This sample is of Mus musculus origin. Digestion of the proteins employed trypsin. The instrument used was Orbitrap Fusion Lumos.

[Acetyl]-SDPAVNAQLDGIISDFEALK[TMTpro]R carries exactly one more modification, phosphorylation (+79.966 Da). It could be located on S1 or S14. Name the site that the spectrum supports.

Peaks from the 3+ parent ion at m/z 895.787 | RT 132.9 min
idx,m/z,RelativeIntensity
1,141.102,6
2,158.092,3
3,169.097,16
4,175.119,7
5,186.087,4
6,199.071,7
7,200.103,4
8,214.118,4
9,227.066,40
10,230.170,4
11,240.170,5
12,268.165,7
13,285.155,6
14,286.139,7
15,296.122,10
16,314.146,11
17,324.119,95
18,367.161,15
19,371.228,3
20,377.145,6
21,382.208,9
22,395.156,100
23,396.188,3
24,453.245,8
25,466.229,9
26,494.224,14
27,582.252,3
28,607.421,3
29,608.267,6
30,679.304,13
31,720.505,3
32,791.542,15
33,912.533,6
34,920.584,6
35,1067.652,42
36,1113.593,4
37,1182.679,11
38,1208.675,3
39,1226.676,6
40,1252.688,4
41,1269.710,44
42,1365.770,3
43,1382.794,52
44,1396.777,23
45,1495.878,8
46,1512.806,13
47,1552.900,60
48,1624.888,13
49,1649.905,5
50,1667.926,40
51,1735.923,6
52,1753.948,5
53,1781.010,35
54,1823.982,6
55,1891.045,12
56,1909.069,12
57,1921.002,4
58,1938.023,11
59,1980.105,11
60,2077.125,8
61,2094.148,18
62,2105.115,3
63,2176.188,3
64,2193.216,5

The fragment evidence, y8 at 1269.710, y9 at 1382.794 and y11 at 1552.900, agrees with S1 but not with S14. So it is S1: [Acetyl]-S[Phospho]DPAVNAQLDGIISDFEALK[TMTpro]R.

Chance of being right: 99%
Fragment matches: 141.102 is internal PA-CO, 158.092 is y1-NH3, 169.097 is internal PA, 175.119 is y1, 186.087 is internal NA, 200.103 is internal AQ, 214.118 is internal VN, 227.066 is b2-H3PO4, 268.165 is internal PAV, 285.155 is internal AVN, 286.139 is internal LDG, 314.146 is internal NAQ, 324.119 is b3-H3PO4, 371.228 is internal GIIS, 382.208 is internal PAVN, 395.156 is b4-H3PO4, 453.245 is internal PAVNA, 494.224 is b5-H3PO4, 607.421 is y2, 608.267 is b6-H3PO4, 679.304 is b7-H3PO4, 720.505 is y3, 791.542 is y4, 920.584 is y5, 1067.652 is y6, 1182.679 is y7, 1252.688 is y8-NH3, 1269.710 is y8, 1365.770 is y9-NH3, 1382.794 is y9, 1495.878 is y10, 1552.900 is y11, 1649.905 is y12-H2O, 1667.926 is y12, 1781.010 is y13, 1891.045 is y14-H2O, 1909.069 is y14, 1980.105 is y15, 2077.125 is y16-NH3, 2094.148 is y16, 2176.188 is y17-NH3, 2193.216 is y17